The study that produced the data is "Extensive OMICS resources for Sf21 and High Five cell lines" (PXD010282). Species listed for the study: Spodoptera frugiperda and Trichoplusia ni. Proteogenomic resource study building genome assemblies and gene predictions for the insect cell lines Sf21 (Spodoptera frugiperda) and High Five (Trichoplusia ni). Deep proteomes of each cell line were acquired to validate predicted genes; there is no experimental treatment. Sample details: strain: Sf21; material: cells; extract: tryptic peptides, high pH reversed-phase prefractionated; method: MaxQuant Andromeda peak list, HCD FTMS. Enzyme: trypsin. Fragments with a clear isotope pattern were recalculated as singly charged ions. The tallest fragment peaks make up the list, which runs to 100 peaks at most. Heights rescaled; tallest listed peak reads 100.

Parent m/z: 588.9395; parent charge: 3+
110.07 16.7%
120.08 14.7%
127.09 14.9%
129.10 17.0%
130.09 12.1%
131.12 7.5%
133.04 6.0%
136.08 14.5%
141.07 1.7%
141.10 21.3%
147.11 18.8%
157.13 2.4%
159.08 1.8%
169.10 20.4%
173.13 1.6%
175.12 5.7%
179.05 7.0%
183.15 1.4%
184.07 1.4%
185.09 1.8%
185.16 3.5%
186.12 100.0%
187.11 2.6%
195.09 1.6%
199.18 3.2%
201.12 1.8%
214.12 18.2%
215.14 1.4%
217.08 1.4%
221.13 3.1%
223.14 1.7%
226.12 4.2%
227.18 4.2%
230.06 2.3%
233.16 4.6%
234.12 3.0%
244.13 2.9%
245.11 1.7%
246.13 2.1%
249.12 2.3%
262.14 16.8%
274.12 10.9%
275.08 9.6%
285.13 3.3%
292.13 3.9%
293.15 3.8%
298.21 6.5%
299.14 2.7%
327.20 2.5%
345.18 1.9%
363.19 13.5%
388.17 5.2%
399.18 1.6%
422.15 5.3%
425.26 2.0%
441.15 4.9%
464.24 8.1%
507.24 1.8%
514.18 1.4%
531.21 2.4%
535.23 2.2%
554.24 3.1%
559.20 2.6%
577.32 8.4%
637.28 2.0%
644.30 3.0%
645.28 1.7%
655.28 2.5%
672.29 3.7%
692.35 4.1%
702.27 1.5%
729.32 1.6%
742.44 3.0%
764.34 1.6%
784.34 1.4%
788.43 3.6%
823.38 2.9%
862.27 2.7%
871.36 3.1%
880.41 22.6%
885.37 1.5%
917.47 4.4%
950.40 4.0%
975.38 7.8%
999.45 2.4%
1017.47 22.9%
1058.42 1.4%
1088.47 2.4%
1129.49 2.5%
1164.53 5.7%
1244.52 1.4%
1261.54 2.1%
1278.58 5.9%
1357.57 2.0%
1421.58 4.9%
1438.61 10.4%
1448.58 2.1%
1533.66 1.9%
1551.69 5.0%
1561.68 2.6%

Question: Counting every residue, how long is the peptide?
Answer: The peptide has 15 residues.

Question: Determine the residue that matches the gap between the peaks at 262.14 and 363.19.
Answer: Observed 101.05, residue mass 101.05, matched to threonine (T).

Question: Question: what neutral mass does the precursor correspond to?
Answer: The neutral mass is 1763.797 Da, from (m/z − 1.00728) × 3.

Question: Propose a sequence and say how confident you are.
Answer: NVLC(cam)NFHGMDLTTDK
Assignment confidence: secure

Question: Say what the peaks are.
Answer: 147.11 is y1 | 262.14 is y2 | 363.19 is y3 | 464.24 is y4 | 577.32 is y5 | 692.35 is y6 | 823.38 is y7 | 880.41 is y8 | 1017.47 is y9 | 1164.53 is y10 | 1278.58 is y11 | 1438.61 is y12 | 1551.69 is y13 | 214.12 is b2 | 327.20 is b3 | 129.10 is y1-H2O | 130.09 is y1-NH3 | 244.13 is y2-H2O | 245.11 is y2-NH3 | 345.18 is y3-H2O | 999.45 is y9-H2O | 1421.58 is y12-NH3 | 186.12 is a2 | 195.09 is int(HG) | 215.14 is int(LT) | 217.08 is int(TD) | 246.13 is int(LC(cam)-CO) | 274.12 is int(LC(cam)) | 275.08 is int(C(cam)N) | 285.13 is int(FH) | 388.17 is int(LC(cam)N) | 399.18 is int(NFH) | 422.15 is int(C(cam)NF) | 441.15 is int(HGMD) | 535.23 is int(LC(cam)NF) | 559.20 is int(C(cam)NFH) | 110.07 is Imm-H | 120.08 is Imm-F | 133.04 is Imm-C(cam)